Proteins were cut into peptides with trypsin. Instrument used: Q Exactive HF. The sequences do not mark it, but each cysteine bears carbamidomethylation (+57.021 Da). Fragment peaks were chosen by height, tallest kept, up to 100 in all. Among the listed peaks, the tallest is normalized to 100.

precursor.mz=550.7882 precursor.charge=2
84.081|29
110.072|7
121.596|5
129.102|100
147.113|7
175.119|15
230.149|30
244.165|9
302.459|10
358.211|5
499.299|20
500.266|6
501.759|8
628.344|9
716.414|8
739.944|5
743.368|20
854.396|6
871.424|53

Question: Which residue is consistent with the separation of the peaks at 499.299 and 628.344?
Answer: A residue mass of 129.043, that of glutamate (E), matches the observed gap of 129.045.

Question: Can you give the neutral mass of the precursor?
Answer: Take the m/z, subtract 1.00728, multiply what remains by 2, and you get 1099.562 Da.

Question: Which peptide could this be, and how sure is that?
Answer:
* TKQDEPVQR (almost certain)

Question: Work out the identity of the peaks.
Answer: 175.119 y1, 499.299 y4, 628.344 y5, 743.368 y6, 871.424 y7, 500.266 y8²⁺, 230.149 b2, 358.211 b3, 854.396 y7-NH3, 84.081 Imm-K-NH3

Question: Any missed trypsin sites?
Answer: It contains 1, located after K2.

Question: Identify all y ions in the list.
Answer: y1, y4, y5, y6, y7 and y8.

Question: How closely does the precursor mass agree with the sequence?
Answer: Calculation gives m/z 550.7884, hence an error of -0.3 ppm.